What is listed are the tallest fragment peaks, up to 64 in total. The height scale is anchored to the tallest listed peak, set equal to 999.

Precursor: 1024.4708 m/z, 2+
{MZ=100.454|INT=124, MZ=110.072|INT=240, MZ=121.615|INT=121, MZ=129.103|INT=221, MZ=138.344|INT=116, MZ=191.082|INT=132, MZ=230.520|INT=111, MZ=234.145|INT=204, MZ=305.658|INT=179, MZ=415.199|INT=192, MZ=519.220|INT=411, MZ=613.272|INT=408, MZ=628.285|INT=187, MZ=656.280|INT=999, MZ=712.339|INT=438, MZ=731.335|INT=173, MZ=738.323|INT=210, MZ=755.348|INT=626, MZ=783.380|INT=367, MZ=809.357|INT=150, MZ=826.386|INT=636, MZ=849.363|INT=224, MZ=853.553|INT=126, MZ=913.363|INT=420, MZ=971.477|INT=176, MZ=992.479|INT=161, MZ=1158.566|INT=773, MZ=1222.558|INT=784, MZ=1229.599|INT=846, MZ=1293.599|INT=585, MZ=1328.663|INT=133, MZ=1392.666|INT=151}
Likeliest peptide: [+43.0058]-FAQEHVAPLVSSM[+15.9949]DENSK, probability 0.40
Observed mass: 2046.927 Da
Peak annotations:
{MZ=100.454|INT=124 = ?, MZ=110.072|INT=240 = H immonium, MZ=121.615|INT=121 = ?, MZ=129.103|INT=221 = y1-H2O+, MZ=138.344|INT=116 = ?, MZ=191.082|INT=132 = b1+, MZ=230.520|INT=111 = ?, MZ=234.145|INT=204 = y2+, MZ=305.658|INT=179 = ?, MZ=415.199|INT=192 = ?, MZ=519.220|INT=411 = b4+, MZ=613.272|INT=408 = ?, MZ=628.285|INT=187 = a5+, MZ=656.280|INT=999 = b5+, MZ=712.339|INT=438 = ?, MZ=731.335|INT=173 = ?, MZ=738.323|INT=210 = b6-NH3+, MZ=755.348|INT=626 = b6+, MZ=783.380|INT=367 = ?, MZ=809.357|INT=150 = b7-NH3+, MZ=826.386|INT=636 = b7+, MZ=849.363|INT=224 = y8-CH4SO+, MZ=853.553|INT=126 = ?, MZ=913.363|INT=420 = y8+, MZ=971.477|INT=176 = ?, MZ=992.479|INT=161 = prec-CH4SO++, MZ=1158.566|INT=773 = y11-CH4SO+, MZ=1222.558|INT=784 = y11+, MZ=1229.599|INT=846 = y12-CH4SO+, MZ=1293.599|INT=585 = y12+, MZ=1328.663|INT=133 = y13-CH4SO+, MZ=1392.666|INT=151 = y13+}

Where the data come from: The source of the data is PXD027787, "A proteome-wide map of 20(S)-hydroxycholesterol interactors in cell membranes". The sample material stems from Mus musculus. The protease here was trypsin. Dissociation method: HCD.